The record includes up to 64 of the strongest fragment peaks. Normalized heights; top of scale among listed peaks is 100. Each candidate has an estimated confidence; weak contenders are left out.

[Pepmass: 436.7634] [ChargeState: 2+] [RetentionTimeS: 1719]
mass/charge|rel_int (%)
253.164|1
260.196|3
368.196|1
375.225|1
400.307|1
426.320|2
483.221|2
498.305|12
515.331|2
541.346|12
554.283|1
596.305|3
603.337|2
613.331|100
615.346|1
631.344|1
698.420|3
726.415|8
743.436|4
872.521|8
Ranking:
1) LRIDDLK - 98%
PTMs: none
Chemical formula: C38H69N11O12
Matched intensity: 84%
Stretches of unproven order: L1-R2, I3-D4
Interpreted peaks:
b_5	613.331
b_4	498.305
prec	872.521
b_6	726.415
a_6	698.420
b_5-NH3	596.305
y_2	260.196
y_5	603.337
b_2-NH3	253.164
y_3	375.225

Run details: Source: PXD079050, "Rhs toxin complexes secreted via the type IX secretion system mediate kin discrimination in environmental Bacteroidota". Sample from Chryseobacterium nematophagum. Digestion protease: trypsin. The measurements were made on timsTOF HT.